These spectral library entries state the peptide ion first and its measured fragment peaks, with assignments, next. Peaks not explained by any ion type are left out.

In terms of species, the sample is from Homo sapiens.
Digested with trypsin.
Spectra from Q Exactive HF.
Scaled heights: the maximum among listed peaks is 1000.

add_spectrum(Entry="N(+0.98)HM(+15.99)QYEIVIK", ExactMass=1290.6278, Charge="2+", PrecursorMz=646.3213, x=[110.072, 129.102, 130.086, 136.076, 147.113, 225.098, 235.082, 236.066, 242.186, 253.093, 260.197, 336.129, 359.264, 400.130, 472.349, 528.186, 556.806, 568.208, 588.805, 601.393, 614.321, 637.318, 691.246, 756.296, 764.454, 802.279, 820.290, 869.382, 892.507, 915.367, 933.376, 968.441, 975.552, 1032.445, 1039.554], RelativeIntensity=[190, 484, 342, 128, 712, 189, 68, 146, 75, 1000, 477, 145, 162, 131, 84, 69, 60, 76, 91, 39, 211, 82, 103, 122, 117, 42, 400, 131, 154, 33, 353, 139, 275, 252, 196], ion=["immonium H", "y1-H2O", "y1-NH3", "immonium Y", "y1", "a2", "b2-H2O", "b2-NH3", "y2-H2O", "b2", "y2", "b3-CH4SO", "y3", "b3", "y4", "b4", "y9-CH4SO 2+", "int(M(+15.99)QYE)", "y9 2+", "y5", "precursor-CH4SO 2+", "precursor-H2O 2+", "b5", "b6-CH4SO", "y6", "b6-H2O", "b6", "b7-CH4SO", "y7", "b7-H2O", "b7", "b8-CH4SO", "y8-CH4SO", "b8", "y8"])
Confidence: firm